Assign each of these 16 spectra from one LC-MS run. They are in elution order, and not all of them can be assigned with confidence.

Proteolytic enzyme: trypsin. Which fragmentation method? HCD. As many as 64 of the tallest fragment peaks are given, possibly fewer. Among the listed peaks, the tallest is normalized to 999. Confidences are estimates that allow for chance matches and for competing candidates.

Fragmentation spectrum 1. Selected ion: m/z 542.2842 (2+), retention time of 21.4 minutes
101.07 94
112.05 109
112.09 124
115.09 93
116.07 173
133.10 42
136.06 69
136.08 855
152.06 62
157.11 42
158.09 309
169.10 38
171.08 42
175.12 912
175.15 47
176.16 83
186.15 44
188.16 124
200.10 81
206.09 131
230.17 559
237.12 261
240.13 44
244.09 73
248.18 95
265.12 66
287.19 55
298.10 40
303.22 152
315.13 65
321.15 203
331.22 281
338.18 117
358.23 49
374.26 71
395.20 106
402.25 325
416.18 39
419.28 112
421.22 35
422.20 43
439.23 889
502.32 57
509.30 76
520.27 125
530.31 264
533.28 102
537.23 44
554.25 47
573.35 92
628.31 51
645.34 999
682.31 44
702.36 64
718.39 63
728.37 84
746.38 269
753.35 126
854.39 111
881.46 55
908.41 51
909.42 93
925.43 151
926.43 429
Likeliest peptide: [TMT6plex]-TAQDTYR
Confidence: highly likely
Ions assigned: 645.34 b4 | 175.12 y1 | 439.23 y3 | 136.08 immonium Y | 230.17 intact tag | 402.25 b2 | 158.09 y1-NH3 | 331.22 b1 | 746.38 b5 | 530.31 b3 | 237.12 int TY-CO | 321.15 y2-NH3 | 303.22 a1 | 753.35 y6 | 112.09 immonium R-NH3 | 338.18 y2 | 533.28 prec-H2O 2+ | 101.07 immonium Q | 728.37 b5-H2O | 200.10 int AQ | 244.09 int QD | 374.26 a2 | 265.12 int TY | 315.13 int AQD | 718.39 a5 | 502.32 a3 | 628.31 b4-NH3 | 554.25 y4 | 537.23 y4-NH3 | 682.31 y5 | 422.20 y3-NH3 | 157.11 y1-H2O | 421.22 y3-H2O

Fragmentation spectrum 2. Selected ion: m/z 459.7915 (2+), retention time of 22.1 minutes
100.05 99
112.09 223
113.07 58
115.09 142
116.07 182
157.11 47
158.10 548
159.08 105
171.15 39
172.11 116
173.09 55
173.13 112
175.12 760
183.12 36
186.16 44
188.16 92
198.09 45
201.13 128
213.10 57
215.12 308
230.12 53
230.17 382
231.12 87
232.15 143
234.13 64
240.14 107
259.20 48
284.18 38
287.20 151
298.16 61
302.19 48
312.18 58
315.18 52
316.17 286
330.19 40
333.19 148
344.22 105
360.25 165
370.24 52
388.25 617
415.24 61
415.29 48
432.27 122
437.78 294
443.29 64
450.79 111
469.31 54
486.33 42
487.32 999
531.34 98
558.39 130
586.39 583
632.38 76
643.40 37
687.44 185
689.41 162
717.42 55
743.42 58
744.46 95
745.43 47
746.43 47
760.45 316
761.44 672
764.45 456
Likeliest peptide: [TMT6plex]-GTVVTGR
Confidence: highly likely
Ions assigned: 487.32 b3 | 175.12 y1 | 388.25 b2 | 586.39 b4 | 158.10 y1-NH3 | 230.17 intact tag | 215.12 y2-NH3 | 316.17 y3-NH3 | 112.09 immonium R-NH3 | 687.44 b5 | 360.25 a2 | 287.20 b1 | 333.19 y3 | 232.15 y2 | 558.39 a4 | 432.27 y4 | 450.79 prec-H2O 2+ | 531.34 y5 | 744.46 b6 | 632.38 y6 | 415.24 y4-NH3 | 469.31 b3-H2O | 370.24 b2-H2O | 315.18 y3-H2O | 259.20 a1 | 157.11 y1-H2O

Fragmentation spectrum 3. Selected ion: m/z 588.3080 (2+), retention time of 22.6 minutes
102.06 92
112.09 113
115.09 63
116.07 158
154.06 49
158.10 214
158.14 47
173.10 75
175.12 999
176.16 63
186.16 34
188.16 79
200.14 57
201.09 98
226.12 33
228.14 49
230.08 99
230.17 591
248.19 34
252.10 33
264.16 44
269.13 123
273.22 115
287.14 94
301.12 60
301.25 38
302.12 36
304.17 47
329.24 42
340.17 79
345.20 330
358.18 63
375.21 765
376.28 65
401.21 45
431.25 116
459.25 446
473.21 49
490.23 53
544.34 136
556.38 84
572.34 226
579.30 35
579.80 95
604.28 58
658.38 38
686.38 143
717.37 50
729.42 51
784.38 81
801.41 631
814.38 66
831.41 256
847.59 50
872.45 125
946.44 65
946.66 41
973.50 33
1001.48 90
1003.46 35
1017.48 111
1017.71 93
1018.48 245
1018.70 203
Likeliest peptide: [TMT6plex]-DNLNDAER
Confidence: highly likely
Ions assigned: 175.12 y1 | 375.21 y3 | 801.41 b5 | 230.17 intact tag | 459.25 b2 | 345.20 b1 | 831.41 y7 | 572.34 b3 | 158.10 y1-NH3 | 686.38 b4 | 544.34 a3 | 872.45 b6 | 431.25 a2 | 112.09 immonium R-NH3 | 579.80 prec-NH3 2+ | 287.14 y2-NH3 | 102.06 immonium E | 784.38 b5-NH3 | 814.38 y7-NH3 | 358.18 y3-NH3 | 301.12 int NDA | 604.28 y5 | 490.23 y4 | 717.37 y6 | 473.21 y4-NH3 | 304.17 y2 | 658.38 a4 | 579.30 prec-H2O 2+

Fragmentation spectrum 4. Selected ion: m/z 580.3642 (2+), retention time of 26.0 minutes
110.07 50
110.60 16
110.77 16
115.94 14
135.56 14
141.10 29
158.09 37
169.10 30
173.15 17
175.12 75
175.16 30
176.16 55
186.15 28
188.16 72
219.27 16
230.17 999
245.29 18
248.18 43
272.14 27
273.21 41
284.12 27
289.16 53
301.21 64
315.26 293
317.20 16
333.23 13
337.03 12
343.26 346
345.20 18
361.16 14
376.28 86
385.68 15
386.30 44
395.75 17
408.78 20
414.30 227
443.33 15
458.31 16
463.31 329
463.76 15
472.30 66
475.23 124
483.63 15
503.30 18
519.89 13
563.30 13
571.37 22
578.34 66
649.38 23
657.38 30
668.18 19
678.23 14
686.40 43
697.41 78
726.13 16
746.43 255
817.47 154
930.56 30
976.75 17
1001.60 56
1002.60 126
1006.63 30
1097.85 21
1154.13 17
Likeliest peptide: [TMT6plex]-IAPADSK[TMT6plex]
Confidence: highly likely
Ions assigned: 230.17 intact tag | 343.26 b1 | 463.31 y2 | 315.26 a1 | 746.43 y5 | 414.30 b2 | 817.47 y6 | 376.28 y1 | 697.41 b5 | 578.34 y3 | 386.30 a2 | 169.10 int AP | 141.10 int AP-CO | 284.12 int PAD | 649.38 y4

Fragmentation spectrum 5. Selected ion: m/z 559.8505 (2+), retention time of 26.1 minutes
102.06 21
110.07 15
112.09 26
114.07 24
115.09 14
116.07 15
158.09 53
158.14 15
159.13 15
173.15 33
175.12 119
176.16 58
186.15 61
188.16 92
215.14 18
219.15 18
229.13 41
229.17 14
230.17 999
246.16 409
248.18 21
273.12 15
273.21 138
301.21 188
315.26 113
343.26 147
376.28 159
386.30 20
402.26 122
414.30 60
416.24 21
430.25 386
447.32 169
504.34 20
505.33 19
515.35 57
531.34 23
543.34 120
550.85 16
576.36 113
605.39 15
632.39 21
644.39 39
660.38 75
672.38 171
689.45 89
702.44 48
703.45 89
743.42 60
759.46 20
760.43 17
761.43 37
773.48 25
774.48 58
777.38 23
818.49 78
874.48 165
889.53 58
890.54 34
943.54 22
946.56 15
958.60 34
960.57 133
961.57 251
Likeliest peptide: [TMT6plex]-AVSQGAK[TMT6plex]
Confidence: more likely than not
Ions assigned: 230.17 intact tag | 301.21 b1 | 672.38 b5 | 447.32 y2 | 376.28 y1 | 273.21 a1 | 818.49 y6 | 743.42 b6 | 632.39 y4 | 504.34 y3 | 550.85 prec-H2O 2+

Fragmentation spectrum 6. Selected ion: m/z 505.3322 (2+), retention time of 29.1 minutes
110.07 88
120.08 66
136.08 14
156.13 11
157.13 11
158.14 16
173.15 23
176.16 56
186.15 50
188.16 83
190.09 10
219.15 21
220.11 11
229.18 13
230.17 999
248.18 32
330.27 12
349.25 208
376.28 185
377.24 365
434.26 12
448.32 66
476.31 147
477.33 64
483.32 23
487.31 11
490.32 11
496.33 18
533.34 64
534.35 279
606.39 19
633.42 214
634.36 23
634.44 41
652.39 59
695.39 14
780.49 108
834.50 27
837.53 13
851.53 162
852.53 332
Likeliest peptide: none found

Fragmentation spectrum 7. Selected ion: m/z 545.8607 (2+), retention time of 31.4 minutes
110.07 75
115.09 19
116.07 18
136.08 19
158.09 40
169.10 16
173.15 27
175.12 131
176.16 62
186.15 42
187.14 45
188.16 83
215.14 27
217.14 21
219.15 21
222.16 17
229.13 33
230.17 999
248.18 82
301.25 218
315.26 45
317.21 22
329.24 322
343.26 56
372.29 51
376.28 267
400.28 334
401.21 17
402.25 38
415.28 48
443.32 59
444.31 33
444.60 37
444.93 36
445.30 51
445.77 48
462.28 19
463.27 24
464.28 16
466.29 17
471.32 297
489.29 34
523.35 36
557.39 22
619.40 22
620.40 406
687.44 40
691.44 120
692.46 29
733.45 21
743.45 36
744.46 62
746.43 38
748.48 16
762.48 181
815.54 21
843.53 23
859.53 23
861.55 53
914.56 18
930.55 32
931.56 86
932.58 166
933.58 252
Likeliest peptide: unidentified

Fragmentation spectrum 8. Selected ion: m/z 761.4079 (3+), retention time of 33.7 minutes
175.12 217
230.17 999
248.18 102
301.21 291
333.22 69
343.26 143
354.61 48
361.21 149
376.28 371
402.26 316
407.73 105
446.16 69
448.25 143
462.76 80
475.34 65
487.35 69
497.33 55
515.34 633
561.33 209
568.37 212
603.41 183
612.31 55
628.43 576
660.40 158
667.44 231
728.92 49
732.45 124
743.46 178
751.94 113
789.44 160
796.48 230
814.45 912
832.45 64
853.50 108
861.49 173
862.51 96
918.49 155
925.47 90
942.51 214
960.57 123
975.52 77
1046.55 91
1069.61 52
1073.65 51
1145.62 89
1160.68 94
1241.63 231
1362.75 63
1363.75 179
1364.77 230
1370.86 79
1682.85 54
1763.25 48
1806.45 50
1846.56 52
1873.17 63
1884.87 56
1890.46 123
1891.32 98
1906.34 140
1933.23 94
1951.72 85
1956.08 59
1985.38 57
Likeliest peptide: [TMT6plex]-LPQVEGTDGDVQPSNELVR
Confidence: almost certain
Ions assigned: 230.17 intact tag | 814.45 y7 | 667.44 b4 | 1241.63 b10 | 796.48 b5 | 175.12 y1 | 942.51 y8 | 568.37 b3 | 343.26 b1 | 853.50 b6 | 407.73 y7 2+ | 462.76 y8-H2O 2+ | 612.31 int PQVEGT

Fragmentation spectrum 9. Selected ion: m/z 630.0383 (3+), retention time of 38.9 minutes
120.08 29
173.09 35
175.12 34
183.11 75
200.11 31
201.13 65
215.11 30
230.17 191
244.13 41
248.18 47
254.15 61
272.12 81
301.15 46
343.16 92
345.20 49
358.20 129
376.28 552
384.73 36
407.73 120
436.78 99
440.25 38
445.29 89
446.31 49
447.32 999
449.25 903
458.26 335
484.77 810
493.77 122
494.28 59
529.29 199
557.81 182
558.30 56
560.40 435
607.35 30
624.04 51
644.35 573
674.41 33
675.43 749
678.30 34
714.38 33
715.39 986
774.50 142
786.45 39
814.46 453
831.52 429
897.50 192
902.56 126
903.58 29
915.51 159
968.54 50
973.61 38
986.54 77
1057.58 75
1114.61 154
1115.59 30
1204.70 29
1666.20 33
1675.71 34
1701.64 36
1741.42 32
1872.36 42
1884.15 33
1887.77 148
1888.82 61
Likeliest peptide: [TMT6plex]-DIADAVTAAGVDIAK[TMT6plex]
Confidence: almost certain
Ions assigned: 447.32 y2 | 715.39 b5 | 675.43 y4 | 644.35 b4 | 376.28 y1 | 814.46 b6 | 560.40 y3 | 831.52 y6 | 897.50 b7-H2O | 230.17 intact tag | 915.51 b7 | 1114.61 b10 | 774.50 y5 | 902.56 y7 | 343.16 int AGVD | 272.12 int GVD | 986.54 b8 | 183.11 int VT-H2O | 1057.58 b9 | 201.13 int VT | 624.04 prec-H2O 3+ | 345.20 b1 | 301.15 int TAAG | 244.13 int TAA | 973.61 y8 | 173.09 int TA | 200.11 int AAG

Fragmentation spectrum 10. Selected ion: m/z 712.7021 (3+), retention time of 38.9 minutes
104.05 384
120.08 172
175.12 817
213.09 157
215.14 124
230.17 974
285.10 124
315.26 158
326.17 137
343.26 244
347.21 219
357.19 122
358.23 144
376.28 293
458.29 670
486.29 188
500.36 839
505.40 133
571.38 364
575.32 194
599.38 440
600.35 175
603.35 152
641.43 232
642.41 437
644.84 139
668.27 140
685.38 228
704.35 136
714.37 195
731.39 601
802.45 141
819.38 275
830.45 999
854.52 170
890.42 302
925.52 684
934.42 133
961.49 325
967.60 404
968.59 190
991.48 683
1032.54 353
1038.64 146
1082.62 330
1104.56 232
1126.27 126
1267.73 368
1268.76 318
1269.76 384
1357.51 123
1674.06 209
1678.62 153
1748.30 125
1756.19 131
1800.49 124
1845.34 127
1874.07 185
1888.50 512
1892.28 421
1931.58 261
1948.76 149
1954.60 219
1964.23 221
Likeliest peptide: [TMT6plex]-VDETGVMAITADELDTAR
Confidence: almost certain
Ions assigned: 830.45 b6 | 230.17 intact tag | 175.12 y1 | 991.48 y9 | 731.39 b5 | 104.05 immonium M | 1032.54 b8 | 961.49 b7 | 890.42 y8 | 819.38 y7 | 1104.56 y10 | 347.21 y3 | 575.32 y5 | 802.45 a6 | 704.35 y6

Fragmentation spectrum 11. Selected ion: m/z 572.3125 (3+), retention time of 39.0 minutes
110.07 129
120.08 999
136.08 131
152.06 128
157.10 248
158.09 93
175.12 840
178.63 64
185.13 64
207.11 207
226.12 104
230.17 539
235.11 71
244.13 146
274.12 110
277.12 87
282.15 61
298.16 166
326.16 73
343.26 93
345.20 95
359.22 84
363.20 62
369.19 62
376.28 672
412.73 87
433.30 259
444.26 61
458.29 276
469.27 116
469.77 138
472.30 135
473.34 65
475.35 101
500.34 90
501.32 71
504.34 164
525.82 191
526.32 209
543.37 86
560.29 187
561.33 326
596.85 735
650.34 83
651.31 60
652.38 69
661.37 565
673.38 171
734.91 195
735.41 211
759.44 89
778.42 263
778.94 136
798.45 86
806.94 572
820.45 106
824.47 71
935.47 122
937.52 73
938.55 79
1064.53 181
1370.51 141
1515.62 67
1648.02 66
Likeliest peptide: [TMT6plex]-SQDLFDEFAGK[TMT6plex]
Confidence: highly likely
Ions assigned: 120.08 immonium F | 376.28 y1 | 230.17 intact tag | 433.30 y2 | 560.29 b3 | 1064.53 b7 | 673.38 b4 | 504.34 y3 | 935.47 b6 | 820.45 b5

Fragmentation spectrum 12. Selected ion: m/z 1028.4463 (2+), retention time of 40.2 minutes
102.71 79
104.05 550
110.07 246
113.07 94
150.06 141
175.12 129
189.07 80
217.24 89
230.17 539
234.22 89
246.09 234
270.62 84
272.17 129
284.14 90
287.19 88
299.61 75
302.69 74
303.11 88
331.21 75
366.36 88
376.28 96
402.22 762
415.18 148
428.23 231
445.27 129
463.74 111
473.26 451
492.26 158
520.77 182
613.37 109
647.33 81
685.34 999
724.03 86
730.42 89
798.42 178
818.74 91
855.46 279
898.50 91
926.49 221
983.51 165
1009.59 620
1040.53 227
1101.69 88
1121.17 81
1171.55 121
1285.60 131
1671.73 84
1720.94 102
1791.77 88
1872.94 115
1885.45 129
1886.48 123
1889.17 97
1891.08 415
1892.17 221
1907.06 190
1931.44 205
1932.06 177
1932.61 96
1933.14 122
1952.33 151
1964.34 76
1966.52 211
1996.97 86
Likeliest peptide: [TMT6plex]-GDAPDLGAGGMGGMGGMGGMM
Confidence: almost certain
Ions assigned: 685.34 b5 | 402.22 b2 | 104.05 immonium M | 230.17 intact tag | 473.26 b3 | 855.46 b7 | 246.09 int GGM | 1040.53 b10 | 926.49 b8 | 798.42 b6 | 983.51 b9 | 150.06 y1 | 1285.60 b13 | 445.27 a3 | 1171.55 b11 | 287.19 b1 | 303.11 int GGMG

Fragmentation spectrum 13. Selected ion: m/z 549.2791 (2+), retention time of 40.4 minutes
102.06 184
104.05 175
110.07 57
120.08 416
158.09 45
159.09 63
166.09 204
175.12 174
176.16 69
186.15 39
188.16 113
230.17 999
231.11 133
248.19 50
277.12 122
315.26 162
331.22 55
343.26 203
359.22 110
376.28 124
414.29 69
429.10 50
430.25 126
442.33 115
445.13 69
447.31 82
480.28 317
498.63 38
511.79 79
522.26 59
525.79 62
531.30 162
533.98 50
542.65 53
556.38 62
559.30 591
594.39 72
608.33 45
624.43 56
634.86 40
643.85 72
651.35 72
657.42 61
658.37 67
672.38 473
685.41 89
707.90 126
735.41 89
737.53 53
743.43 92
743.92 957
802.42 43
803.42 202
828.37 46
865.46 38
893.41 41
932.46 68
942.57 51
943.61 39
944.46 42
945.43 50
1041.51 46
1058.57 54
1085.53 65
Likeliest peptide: [TMT6plex]-EAELMEF
Confidence: more likely than not
Ions assigned: 230.17 intact tag | 559.30 b3 | 672.38 b4 | 120.08 immonium F | 166.09 y1 | 803.42 b5 | 102.06 immonium E | 104.05 immonium M | 531.30 a3 | 430.25 b2 | 277.12 y2-H2O | 359.22 b1 | 932.46 b6 | 331.22 a1

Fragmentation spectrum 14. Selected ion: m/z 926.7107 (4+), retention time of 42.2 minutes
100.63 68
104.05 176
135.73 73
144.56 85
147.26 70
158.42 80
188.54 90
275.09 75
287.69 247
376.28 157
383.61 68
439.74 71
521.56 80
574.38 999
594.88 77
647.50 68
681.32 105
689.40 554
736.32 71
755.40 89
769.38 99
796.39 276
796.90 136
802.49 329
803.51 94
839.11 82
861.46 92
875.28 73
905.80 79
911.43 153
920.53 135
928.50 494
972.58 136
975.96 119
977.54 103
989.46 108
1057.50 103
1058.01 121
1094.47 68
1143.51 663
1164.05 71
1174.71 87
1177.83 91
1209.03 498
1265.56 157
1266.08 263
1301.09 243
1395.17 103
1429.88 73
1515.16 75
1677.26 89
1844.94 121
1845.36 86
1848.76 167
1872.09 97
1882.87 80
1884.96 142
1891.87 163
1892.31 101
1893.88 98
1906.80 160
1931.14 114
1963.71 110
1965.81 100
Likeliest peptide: not identified

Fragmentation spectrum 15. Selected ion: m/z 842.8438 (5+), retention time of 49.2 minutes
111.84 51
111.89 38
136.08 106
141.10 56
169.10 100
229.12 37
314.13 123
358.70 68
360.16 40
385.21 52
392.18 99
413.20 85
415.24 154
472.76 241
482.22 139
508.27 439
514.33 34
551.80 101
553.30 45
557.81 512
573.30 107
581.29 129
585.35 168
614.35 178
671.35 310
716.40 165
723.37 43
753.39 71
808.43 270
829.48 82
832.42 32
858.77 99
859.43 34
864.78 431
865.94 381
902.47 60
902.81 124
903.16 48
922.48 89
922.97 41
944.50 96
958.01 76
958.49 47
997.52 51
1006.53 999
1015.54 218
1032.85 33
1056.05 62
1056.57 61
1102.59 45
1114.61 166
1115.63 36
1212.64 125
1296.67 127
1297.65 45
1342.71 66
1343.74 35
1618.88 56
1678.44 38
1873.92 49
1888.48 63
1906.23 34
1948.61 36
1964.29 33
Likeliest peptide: no reliable match

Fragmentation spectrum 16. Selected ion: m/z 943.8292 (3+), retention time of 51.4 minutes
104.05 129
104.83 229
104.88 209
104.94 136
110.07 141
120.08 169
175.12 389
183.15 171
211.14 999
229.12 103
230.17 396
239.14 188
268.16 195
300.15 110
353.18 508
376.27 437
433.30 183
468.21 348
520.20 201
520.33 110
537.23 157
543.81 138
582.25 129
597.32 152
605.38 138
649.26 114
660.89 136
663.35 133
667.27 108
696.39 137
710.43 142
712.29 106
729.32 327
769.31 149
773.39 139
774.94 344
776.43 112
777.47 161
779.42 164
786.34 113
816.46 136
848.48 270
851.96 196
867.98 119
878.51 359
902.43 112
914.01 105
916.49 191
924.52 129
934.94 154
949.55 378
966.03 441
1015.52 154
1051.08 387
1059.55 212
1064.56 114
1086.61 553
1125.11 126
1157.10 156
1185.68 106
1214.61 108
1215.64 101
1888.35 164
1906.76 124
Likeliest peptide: unknown